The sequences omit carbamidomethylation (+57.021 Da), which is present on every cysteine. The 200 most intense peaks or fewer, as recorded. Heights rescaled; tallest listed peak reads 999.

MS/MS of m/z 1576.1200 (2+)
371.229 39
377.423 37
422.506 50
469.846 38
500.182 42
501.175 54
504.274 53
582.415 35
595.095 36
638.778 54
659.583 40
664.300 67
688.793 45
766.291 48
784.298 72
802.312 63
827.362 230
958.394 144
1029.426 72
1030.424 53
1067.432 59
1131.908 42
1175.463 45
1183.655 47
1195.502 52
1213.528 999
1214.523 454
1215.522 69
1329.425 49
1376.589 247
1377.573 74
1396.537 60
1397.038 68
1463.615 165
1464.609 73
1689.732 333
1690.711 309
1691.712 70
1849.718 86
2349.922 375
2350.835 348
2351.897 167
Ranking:
1. GQSSPNCAPECNCPESYPSAMYCDELK [fairly high, 90%]
Modified residues: only the fixed ones | Error: +3.8 ppm | Protein match: Lumican (LUM, P51884) | Protein's organism: Homo sapiens | Precursor neutral mass: 3150.225 Da | Residues whose order the peaks leave open: G1-S4, P5-A8, P9-N12, P14-E15, P18-S19, D24-K27
Ions assigned: y10 at 1213.528, y10 13C at 1214.523, y19 at 2349.922, y14 at 1689.732, y11 at 1376.589, y6 at 827.362, y12 at 1463.615, y7 at 958.394, y15 at 1849.718, y12 13C at 1464.609, y8 at 1029.426, b8-H2O at 784.298, y10 13C2 at 1215.522, y23²⁺ 13C at 1397.038, y5 at 664.300, b8 at 802.312, y23²⁺ at 1396.537, internal PECN at 501.175, y8 13C at 1030.424, y4 at 504.274, y10-H2O at 1195.502, y19²⁺ at 1175.463, y3-H2O at 371.229

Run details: This one is from Homo sapiens. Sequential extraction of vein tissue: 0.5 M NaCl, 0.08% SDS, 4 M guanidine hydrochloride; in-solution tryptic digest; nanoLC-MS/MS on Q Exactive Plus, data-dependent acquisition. Fragmentation by HCD.